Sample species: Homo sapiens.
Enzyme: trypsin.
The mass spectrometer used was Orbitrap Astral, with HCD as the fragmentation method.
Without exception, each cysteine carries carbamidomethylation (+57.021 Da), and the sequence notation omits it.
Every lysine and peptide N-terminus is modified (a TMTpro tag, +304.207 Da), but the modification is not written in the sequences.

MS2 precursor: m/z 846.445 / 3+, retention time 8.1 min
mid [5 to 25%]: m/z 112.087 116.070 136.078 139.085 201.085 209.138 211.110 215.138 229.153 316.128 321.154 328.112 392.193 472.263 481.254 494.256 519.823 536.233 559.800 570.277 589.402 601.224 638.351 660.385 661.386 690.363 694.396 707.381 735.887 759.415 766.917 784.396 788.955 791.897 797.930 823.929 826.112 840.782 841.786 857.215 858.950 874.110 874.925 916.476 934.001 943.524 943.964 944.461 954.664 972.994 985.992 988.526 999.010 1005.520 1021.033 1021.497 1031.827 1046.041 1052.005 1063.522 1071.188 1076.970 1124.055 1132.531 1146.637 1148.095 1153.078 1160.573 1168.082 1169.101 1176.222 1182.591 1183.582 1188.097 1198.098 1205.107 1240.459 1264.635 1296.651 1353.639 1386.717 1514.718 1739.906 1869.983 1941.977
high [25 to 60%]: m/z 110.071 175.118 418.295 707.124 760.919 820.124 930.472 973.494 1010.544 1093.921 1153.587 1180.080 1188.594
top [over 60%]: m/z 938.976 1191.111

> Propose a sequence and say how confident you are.
LQDETNLRLEAENNLAAYR
ID confidence: almost certain

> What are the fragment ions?
y1 175.118
y6 707.381
y9 1021.497
y13(2+) 766.917
y14(2+) 823.929
y16(2+) 938.976
b1 418.295
b3 661.386
b6 1005.520
b9(2+) 694.396
b12(2+) 858.950
b14(2+) 972.994
y2-NH3 321.154
y3-NH3 392.193
y6-NH3 690.363
y10-H2O 1132.531
y16-NH3(2+) 930.472
y18-NH3(2+) 1052.005
b15-NH3(2+) 1021.033
parent-NH3(3+) 840.782
imm. R-NH3 112.087
imm. Y 136.078
b14(2+) 13C 973.494

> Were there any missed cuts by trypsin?
1: after R8.

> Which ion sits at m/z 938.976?
m/z 938.976, ion y16(2+), the last 16 residues (ETNLRLEAENNLAAYR), charge 2+.